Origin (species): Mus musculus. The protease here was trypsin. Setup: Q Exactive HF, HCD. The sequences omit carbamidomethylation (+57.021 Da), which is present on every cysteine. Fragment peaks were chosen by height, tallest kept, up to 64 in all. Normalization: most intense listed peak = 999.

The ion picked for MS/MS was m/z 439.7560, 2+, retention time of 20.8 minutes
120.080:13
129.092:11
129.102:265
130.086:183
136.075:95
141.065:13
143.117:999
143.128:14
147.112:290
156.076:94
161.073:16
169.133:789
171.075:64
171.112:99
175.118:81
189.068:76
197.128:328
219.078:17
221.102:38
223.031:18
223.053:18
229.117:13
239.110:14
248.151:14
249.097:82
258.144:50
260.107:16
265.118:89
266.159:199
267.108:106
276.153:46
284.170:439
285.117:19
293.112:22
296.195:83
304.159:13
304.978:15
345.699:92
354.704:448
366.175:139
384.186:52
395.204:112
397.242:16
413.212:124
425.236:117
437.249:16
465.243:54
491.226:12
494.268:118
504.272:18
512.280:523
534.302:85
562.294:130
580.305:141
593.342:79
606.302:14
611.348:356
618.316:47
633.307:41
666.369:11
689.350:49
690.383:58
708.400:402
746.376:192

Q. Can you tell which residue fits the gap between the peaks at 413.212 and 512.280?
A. The spacing comes out at 99.068. That corresponds to valine (V), residue mass 99.068.

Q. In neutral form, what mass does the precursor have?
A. The calculation (m/z − 1.00728) × 2 returns 877.497 Da.

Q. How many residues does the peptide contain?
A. 8 residues.

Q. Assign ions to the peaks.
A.
- 129.10: y(1)-H2O
- 130.09: y(1)-NH3
- 143.12: a(2)
- 147.11: y(1)
- 169.13: PV-CO internal
- 171.11: b(2)
- 197.13: PV internal
- 229.12: VE internal
- 239.11: EH-CO internal
- 249.10: EH-H2O internal
- 266.16: y(2)-H2O
- 267.11: EH internal
- 284.17: y(2)
- 296.20: PVV internal
- 345.70: y(6)-H2O(2+)
- 354.70: y(6)(2+)
- 366.18: VEH internal
- 395.20: y(3)-H2O
- 413.21: y(3)
- 425.24: PVVE internal
- 465.24: VVEH internal
- 494.27: y(4)-H2O
- 512.28: y(4)
- 562.29: PVVEH internal
- 593.34: y(5)-H2O
- 611.35: y(5)
- 708.40: y(6)

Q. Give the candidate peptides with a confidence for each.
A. GIPVVEHK, 99%

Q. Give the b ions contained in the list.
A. b2.

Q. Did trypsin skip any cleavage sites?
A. Count: 0.

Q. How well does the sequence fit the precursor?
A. That is an error of -5.3 ppm, since the calculated m/z is 439.7584.